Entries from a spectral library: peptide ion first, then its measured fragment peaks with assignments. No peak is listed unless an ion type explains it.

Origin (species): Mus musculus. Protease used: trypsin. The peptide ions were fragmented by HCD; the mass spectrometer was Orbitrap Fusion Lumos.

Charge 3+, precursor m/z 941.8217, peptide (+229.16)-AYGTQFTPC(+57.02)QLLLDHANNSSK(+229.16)
  120.081 (22) = imm F
  136.076 (8) = imm Y
  209.103 (10) = int. HA
  230.096 (8) = int. PC(+57.02)-CO
  230.170 (64) = whole tag
  253.093 (9) = int. DH
  258.091 (19) = int. PC(+57.02)
  273.213 (8) = a1+
  301.207 (24) = b1+
  376.276 (30) = y1+
  386.149 (40) = int. PC(+57.02)Q
  436.276 (6) = a2+
  463.308 (18) = y2+
  464.271 (17) = b2+
  493.764 (9) = y7++
  499.234 (13) = int. PC(+57.02)QL
  521.292 (12) = b3+
  550.340 (18) = y3+
  594.348 (6) = a4+
  604.330 (7) = b4-H2O+
  622.340 (21) = b4+
  664.383 (21) = y4+
  722.403 (12) = a5+
  750.398 (60) = b5+
  761.399 (8) = y5-NH3+
  778.425 (52) = y5+
  849.462 (58) = y6+
  869.471 (13) = a6+
  897.466 (51) = b6+
  969.501 (6) = y7-NH3+
  970.514 (14) = a7+
  971.520 (15) = a7+ 13C
  980.501 (9) = b7-H2O+
  981.501 (9) = b7-H2O+ 13C
  986.520 (33) = y7+
  998.514 (93) = b7+
  999.516 (100) = b7+ 13C
  1084.526 (6) = y8-NH3+
  1101.547 (24) = y8+
  1214.632 (15) = y9+
  1215.633 (16) = y9+ 13C
  1255.595 (10) = b9+
  1256.601 (11) = b9+ 13C
  1327.713 (6) = y10+
  1383.652 (7) = b10+
  1384.655 (9) = b10+ 13C
  1496.738 (6) = b11+
  1497.736 (9) = b11+ 13C
Conf.: very strong

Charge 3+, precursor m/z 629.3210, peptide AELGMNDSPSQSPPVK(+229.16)
  157.097 (8) = int. SP-CO
  167.082 (3) = int. SP-H2O
  169.134 (6) = int. PV-CO
  173.092 (10) = a2+
  185.092 (6) = int. SP
  197.129 (3) = int. PV
  198.087 (2) = int. SQ-H2O
  201.087 (19) = b2+
  216.098 (2) = int. SQ
  230.077 (4) = int. ND
  230.170 (12) = whole tag
  286.702 (26) = y3++
  295.140 (3) = int. PSQ-H2O
  299.099 (2) = int. NDS-H2O
  303.112 (2) = int. GMN
  313.151 (7) = int. PSQ
  314.171 (2) = b3+
  317.109 (3) = int. NDS
  335.229 (37) = y4++
  361.118 (2) = int. MND
  371.193 (2) = b4+
  376.276 (46) = y1+
  400.183 (8) = int. SPSQ
  418.139 (2) = int. GMND
  475.344 (24) = y2+
  572.397 (100) = y3+
  669.450 (58) = y4+
  731.302 (2) = b7+
  756.481 (13) = y5+
  800.323 (2) = b8-H2O+
  801.313 (2) = b8-NH3+
  818.333 (3) = b8+
Conf.: very strong